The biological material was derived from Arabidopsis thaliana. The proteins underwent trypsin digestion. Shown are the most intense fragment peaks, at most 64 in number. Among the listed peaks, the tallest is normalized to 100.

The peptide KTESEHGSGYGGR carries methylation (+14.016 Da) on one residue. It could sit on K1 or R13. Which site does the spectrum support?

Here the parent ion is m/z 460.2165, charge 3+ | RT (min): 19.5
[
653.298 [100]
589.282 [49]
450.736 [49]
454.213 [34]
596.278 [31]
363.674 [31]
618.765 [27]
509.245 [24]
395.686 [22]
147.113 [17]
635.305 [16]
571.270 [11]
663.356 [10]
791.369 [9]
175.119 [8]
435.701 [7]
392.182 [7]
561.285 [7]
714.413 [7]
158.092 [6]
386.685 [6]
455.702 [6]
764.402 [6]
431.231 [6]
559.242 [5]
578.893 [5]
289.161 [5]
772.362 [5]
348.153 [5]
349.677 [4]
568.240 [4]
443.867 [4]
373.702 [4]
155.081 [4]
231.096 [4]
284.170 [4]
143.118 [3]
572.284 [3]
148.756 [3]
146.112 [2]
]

Evidence: b(5) at 589.282, y(6) at 596.278 and y(7) at 653.298. Fits K1. Does not fit R13. The peptide is K[Methyl]TESEHGSGYGGR; the site is K1.

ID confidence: 0.90
Peak identities: 175.119 -> y(1) | 289.161 -> y(3) | 509.245 -> y(5) | 596.278 -> y(6) | 653.298 -> y(7) | 395.686 -> y(8)++ | 568.240 -> y(11)++ | 618.765 -> y(12)++ | 589.282 -> b(5) | 363.674 -> b(6)++ | 392.182 -> b(7)++ | 435.701 -> b(8)++ | 158.092 -> y(1)-NH3 | 559.242 -> y(11)-H2O++ | 571.270 -> b(5)-H2O | 455.702 -> b(9)-NH3++ | 561.285 -> a(5) | 454.213 -> parent-H2O+++ | 231.096 -> int. TE